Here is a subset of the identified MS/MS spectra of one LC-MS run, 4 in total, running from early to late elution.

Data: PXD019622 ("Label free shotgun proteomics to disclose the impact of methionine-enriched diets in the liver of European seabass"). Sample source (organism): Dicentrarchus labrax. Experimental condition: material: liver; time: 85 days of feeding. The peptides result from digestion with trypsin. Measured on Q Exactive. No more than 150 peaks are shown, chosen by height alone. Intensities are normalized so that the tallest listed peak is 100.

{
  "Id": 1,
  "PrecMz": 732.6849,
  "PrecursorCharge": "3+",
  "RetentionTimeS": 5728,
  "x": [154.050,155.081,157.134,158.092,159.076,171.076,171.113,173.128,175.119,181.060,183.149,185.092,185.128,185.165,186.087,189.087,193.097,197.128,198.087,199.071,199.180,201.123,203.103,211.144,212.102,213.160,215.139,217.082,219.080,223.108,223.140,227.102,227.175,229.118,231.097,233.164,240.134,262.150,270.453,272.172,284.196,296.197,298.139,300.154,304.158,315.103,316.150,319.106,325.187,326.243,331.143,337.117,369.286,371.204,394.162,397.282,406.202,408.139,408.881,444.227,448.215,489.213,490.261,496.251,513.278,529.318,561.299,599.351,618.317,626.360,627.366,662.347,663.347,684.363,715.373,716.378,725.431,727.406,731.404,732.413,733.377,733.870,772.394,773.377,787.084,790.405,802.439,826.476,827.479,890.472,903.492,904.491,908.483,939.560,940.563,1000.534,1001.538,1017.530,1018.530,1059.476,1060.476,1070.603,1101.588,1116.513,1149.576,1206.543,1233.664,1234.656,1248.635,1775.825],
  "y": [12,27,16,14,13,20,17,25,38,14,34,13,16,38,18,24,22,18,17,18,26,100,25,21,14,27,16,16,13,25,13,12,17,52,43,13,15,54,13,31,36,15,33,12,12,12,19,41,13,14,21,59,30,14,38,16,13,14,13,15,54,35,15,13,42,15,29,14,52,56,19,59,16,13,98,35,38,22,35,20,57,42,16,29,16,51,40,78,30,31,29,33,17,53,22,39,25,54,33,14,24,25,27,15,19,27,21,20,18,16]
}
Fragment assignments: 175.119 y1 | 262.150 y2 | 448.215 y4 | 561.299 y5 | 662.347 y6 | 790.405 y7 | 903.492 y8 | 1000.534 y9 | 1101.588 y10 | 217.082 b2 | 158.092 y1-17 | 772.394 y7-18 | 773.377 y7-17 | 684.363 y12-18^2 | 199.071 b2-18 | 189.087 a2 | 300.154 int. LGE | 663.347 y6+i | 904.491 y8+i | 1001.538 y9+i
Interpretation: ESGYNM[+15.9949]IHFTPLQTLGESR
Match probability: 99%
Next best: none

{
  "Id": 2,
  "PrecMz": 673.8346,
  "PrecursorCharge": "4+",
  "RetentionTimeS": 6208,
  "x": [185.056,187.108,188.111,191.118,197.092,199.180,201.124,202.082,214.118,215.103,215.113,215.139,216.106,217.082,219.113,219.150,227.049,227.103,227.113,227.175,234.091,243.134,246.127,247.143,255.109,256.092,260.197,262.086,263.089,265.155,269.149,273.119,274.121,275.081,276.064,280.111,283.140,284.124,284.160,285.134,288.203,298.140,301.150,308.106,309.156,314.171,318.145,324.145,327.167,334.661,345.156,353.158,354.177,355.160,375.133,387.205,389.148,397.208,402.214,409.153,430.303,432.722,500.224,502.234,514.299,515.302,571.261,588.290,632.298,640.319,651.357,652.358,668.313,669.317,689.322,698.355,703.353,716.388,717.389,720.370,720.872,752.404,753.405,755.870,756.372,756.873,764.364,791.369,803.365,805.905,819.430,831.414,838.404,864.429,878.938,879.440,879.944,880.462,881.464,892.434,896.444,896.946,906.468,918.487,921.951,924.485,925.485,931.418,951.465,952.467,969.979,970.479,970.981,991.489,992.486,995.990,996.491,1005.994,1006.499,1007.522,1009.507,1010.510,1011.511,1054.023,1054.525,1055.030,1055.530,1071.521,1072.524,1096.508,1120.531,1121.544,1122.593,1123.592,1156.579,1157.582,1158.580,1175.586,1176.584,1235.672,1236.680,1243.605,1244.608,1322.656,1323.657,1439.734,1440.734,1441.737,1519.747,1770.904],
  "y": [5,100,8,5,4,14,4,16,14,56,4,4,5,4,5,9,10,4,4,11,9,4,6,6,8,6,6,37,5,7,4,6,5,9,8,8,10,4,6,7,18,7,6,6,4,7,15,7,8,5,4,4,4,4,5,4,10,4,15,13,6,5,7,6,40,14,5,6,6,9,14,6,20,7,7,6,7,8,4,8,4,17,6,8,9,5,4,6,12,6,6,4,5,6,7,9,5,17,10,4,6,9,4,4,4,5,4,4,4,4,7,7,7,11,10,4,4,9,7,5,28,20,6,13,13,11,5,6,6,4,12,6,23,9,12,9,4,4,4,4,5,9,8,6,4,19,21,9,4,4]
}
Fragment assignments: 265.155 y2 | 402.214 y3 | 588.290 y4 | 716.388 y5 | 831.414 y6 | 1156.579 y9 | 1243.605 y10 | 1439.734 y12 | 720.370 y12^2 | 896.444 y16^2 | 969.979 y17^2 | 1054.023 y19^2 | 215.103 b2 | 314.171 b3 | 247.143 y2-18 | 197.092 b2-18 | 187.108 a2 | 255.109 int. NSA-18 | 273.119 int. NSA | 283.140 int. VNS-18 | 284.160 int. PVS | 301.150 int. VNS | 327.167 int. SAPA | 353.158 int. GSAH | 387.205 int. APAF | 188.111 a2+i | 216.106 b2+i | 717.389 y5+i | 720.872 y12^2+i | 896.946 y16^2+i | 970.479 y17^2+i | 970.981 y17^2+2i | 1054.525 y19^2+i | 1055.030 y19^2+2i | 1055.530 y19^2+3i | 1157.582 y9+i | 1158.580 y9+2i | 1244.608 y10+i | 1440.734 y12+i | 1441.737 y12+2i
Interpretation: DVVNSAPAFGSAHPVSPEVDKWHFV
Match probability: 99%
Next best: none
Likely co-fragmented peptide: TC[+57.0215]FVDC[+57.0215]LIEQTHPEIR/3 at m/z 673.32, with 262.086 b2 | 288.203 y2 | 409.153 b3 | 514.299 y4 | 651.357 y5 | 752.404 y6 | 880.462 y7 | 1009.507 y8 | 1122.593 y9 | 1235.672 y10

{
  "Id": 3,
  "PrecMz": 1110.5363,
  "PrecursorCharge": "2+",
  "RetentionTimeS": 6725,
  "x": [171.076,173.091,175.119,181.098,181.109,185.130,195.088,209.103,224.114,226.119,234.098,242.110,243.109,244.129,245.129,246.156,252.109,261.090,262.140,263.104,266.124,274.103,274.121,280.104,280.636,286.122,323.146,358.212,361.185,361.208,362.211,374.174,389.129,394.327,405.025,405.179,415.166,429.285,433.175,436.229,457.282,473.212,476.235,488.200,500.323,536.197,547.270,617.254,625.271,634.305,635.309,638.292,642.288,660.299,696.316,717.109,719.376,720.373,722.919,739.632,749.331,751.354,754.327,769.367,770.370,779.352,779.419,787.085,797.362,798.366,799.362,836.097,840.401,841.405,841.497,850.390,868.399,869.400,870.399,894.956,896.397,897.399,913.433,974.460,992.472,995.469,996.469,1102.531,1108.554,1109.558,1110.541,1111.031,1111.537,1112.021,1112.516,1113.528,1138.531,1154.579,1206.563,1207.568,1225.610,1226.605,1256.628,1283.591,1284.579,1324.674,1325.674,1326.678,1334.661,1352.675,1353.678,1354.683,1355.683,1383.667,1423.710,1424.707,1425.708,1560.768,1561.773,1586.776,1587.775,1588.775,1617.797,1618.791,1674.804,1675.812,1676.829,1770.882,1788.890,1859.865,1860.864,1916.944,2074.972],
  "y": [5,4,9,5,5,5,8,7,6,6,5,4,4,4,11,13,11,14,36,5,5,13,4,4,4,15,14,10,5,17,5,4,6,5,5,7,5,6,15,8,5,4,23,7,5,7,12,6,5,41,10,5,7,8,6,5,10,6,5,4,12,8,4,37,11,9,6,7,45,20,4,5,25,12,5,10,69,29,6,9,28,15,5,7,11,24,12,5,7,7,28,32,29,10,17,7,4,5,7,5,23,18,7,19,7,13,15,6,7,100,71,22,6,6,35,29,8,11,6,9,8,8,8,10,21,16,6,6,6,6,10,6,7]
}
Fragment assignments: 262.140 y2 | 361.208 y3 | 476.235 y4 | 547.270 y5 | 634.305 y6 | 749.331 y7 | 896.397 y8 | 995.469 y9 | 1108.554 y10 | 1352.675 y12 | 1423.710 y13 | 1560.768 y14 | 1617.797 y15 | 1674.804 y16 | 1916.944 y18 | 173.091 b2 | 433.175 b4 | 660.299 b7 | 797.362 b8 | 868.399 b9 | 1112.516 b11 | 1225.610 b12 | 1324.674 b13 | 1586.776 b15 | 1859.865 b18 | 244.129 y2-18 | 1334.661 y12-18 | 1770.882 y17-17 | 286.122 b3-18 | 415.166 b4-18 | 642.288 b7-18 | 779.352 b8-18 | 850.390 b9-18 | 405.179 a4 | 769.367 a8 | 840.401 a9 | 1110.541 precursor^2 | 181.109 int. HA-28 | 195.088 int. GH | 209.103 int. HA | 245.129 int. PF | 252.109 int. GGH | 261.090 int. ME | 263.104 int. FD | 266.124 int. GHA | 274.103 int. DSA | 323.146 int. GGHA | 358.212 int. PFI | 374.174 int. MEL | 389.129 int. DSAD | 457.282 int. PFIV | 719.376 int. PFIVFD | 362.211 y3+i | 635.309 y6+i | 720.373 int. PFIVFD+i | 770.370 a8+i | 798.366 b8+i | 799.362 b8+2i | 841.405 a9+i | 869.400 b9+i | 870.399 b9+2i | 897.399 y8+i | 996.469 y9+i | 1109.558 y10+i | 1113.528 b11+i | 1226.605 b12+i | 1325.674 b13+i | 1326.678 b13+2i | 1353.678 y12+i | 1354.683 y12+2i | 1355.683 y12+3i | 1424.707 y13+i | 1425.708 y13+2i | 1561.773 y14+i | 1587.775 b15+i | 1588.775 b15+2i | 1618.791 y15+i | 1675.812 y16+i | 1676.829 y16+2i | 1860.864 b18+i
Interpretation: ATMELGGHAPFIVFDSADVDK
Match probability: 99%
Next best: none

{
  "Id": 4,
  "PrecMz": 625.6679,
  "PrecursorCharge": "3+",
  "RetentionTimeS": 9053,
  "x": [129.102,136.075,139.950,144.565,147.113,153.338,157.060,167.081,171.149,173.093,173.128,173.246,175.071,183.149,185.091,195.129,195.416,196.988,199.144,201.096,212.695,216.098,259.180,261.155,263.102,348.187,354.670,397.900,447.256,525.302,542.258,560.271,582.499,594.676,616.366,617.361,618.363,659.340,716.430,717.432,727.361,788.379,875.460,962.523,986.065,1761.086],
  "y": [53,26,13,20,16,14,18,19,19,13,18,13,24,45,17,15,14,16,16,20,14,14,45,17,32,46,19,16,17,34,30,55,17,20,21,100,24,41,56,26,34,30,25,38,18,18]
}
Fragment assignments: 147.113 y1 | 261.155 y2 | 348.187 y3 | 447.256 y4 | 617.361 y6 | 716.430 y7 | 727.361 b7 | 129.102 y1-18 | 175.071 a2 | 525.302 int. PISQV | 618.363 y6+i | 717.432 y7+i
Interpretation: SDPISQVMTTVVGLVSNK
Match probability: 90%
Next best: none